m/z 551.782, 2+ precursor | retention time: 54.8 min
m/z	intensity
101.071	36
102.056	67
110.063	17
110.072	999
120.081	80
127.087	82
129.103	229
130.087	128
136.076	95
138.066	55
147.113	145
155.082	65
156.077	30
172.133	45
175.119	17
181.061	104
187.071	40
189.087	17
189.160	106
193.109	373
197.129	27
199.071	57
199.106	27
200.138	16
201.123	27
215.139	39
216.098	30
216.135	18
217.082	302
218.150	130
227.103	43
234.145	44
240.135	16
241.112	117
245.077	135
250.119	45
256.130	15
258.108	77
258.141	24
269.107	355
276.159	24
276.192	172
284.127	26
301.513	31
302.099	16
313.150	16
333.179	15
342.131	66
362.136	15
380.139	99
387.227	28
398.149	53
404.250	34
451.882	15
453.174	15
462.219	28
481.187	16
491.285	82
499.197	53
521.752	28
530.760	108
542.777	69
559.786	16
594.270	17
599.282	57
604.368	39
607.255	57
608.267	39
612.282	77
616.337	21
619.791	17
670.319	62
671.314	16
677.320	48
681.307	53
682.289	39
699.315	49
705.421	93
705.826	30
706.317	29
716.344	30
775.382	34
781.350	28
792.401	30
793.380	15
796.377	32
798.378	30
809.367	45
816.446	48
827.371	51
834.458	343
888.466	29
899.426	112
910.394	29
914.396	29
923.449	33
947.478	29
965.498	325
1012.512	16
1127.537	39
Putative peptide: HMETVLGTSK
Est. probability: 0.50
Other possibilities: HMETLVGTSK 0.45
The peaks leave doubt about the order of one residue pair.
Interpreted peaks for the first candidate:
mz,ion
102.056,E immonium
110.072,H immonium
129.103,y_1-18
130.087,y_1-17
147.113,y_1
189.087,TS internal
201.123,TV internal
216.135,y_2-18
234.145,y_2
241.112,a_2
269.107,b_2
362.136,MET internal
380.139,b_3-18
398.149,b_3
481.187,b_4-18
499.197,b_4
542.777,parent-18(2+)
604.368,y_6
705.421,y_7
816.446,y_8-18
834.458,y_8
965.498,y_9

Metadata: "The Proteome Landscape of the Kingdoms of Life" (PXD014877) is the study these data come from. Experimental condition: organism: Gallus gallus; fraction: high-pH fraction 7. Proteins were proteolysed with trypsin. Instrument and fragmentation method: Q Exactive, HCD.